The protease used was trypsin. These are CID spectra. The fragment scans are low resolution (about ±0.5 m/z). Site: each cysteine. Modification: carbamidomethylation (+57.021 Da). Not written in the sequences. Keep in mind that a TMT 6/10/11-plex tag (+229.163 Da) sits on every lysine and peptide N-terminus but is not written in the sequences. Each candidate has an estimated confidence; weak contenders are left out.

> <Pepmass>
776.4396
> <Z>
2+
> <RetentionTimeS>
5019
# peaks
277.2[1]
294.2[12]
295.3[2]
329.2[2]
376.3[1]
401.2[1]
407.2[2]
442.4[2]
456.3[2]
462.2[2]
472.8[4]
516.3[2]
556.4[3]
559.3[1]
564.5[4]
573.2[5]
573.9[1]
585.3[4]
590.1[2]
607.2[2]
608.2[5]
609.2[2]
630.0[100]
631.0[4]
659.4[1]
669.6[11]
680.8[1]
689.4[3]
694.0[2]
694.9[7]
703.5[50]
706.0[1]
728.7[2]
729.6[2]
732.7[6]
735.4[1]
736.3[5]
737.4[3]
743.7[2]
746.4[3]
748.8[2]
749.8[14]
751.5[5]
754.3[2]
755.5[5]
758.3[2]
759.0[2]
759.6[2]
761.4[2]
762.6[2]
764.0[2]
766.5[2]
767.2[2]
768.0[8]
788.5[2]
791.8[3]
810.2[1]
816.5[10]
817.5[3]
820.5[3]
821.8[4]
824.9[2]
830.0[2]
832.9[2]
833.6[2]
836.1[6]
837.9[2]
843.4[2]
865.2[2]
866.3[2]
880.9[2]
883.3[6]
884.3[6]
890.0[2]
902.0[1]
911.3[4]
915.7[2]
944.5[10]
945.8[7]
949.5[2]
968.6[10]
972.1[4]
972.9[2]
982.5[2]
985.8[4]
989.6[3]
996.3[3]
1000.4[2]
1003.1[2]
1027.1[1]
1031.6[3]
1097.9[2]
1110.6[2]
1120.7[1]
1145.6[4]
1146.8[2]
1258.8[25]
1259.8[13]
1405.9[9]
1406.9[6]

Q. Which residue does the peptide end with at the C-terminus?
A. It is glutamine (Q).

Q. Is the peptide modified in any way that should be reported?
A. The answer is no.

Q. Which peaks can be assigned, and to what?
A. 294.2: y2; 407.2: y3; 442.4: b2; 556.4: b3; 608.2: y5; 609.2: y5+i; 669.6: b4; 736.3: y6; 737.4: y6+i; 788.5: a5; 816.5: b5; 817.5: b5+i; 883.3: y7; 944.5: b6; 1031.6: b7; 1145.6: b8; 1146.8: b8+i; 1258.8: b9; 1259.8: b9+i; 1405.9: b10; 1406.9: b10+i

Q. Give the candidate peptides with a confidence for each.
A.
* VINIFQSNLFQ (0.99)

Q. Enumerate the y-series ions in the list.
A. y2, y3, y5, y6 and y7.